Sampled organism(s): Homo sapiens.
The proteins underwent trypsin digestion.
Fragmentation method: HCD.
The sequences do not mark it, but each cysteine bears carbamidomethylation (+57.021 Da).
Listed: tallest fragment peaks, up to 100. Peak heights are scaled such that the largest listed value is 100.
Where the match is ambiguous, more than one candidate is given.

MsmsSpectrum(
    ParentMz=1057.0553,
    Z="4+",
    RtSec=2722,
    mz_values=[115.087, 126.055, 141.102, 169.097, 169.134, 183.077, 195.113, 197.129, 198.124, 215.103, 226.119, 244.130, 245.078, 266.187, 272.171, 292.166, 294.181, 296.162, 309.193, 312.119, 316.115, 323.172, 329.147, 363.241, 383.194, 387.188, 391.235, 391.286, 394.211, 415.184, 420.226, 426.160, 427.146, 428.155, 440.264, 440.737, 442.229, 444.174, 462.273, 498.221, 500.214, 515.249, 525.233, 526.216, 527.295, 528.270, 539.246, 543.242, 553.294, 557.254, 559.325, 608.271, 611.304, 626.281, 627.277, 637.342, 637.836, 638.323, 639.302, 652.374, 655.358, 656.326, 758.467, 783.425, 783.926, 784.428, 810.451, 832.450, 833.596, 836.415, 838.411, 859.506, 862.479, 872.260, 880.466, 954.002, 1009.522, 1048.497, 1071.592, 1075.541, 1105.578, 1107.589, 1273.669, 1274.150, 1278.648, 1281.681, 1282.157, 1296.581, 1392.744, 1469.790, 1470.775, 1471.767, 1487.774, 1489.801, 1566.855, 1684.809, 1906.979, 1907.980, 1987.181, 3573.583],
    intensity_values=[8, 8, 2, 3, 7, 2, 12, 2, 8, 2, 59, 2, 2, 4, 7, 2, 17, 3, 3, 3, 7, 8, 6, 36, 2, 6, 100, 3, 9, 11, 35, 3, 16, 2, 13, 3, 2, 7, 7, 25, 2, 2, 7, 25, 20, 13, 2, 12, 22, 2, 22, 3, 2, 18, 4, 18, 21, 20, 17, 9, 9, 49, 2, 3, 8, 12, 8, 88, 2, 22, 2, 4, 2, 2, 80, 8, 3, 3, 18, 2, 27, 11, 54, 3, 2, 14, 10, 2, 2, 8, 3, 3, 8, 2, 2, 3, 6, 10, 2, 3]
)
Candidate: QAEDVLPPTSDQPLPDTKPLPPPQPPPVPAPQPQQSPAPR (90%)
Modifications: none
Calculated mass: 4224.1855 Da
Matched intensity: 75%
Protein's organism: Homo sapiens
Neutral mass: 4224.192 Da
Explained peaks:
141.102,internal PA-CO
169.097,internal PA
169.134,internal PV-CO
183.077,b(2)-NH3
195.113,internal PP
197.129,internal PV
198.124,internal QP-CO
215.103,internal DV
226.119,internal QP
245.078,internal ED
272.171,y(2)
292.166,internal PPP
294.181,internal PPV
296.162,internal PPT
312.119,b(3)-NH3
316.115,internal AED
323.172,internal PPQ
329.147,b(3)
383.194,internal PPTS
391.235,internal PPPV
394.211,internal PAPQ
415.184,internal AEDV
420.226,internal PPPQ
426.160,b(4)-H2O
427.146,b(4)-NH3
440.264,y(4)
440.737,y(8)++
442.229,internal PDTK
444.174,b(4)
462.273,internal PPVPA
498.221,internal PPTSD
515.249,a(5)
525.233,b(5)-H2O
526.216,b(5)-NH3
527.295,y(5)
543.242,b(5)
553.294,y(10)++
559.325,internal PPPVPA
626.281,internal PPTSDQ
637.342,y(12)++
638.323,b(6)-H2O
639.302,b(6)-NH3
655.358,y(6)
656.326,b(6)
783.926,y(15)++
784.428,y(15)++ isotope
832.450,y(16)++
880.466,y(8)
1105.578,y(10)
1273.669,y(12)
1469.790,y(14)
1566.855,y(15)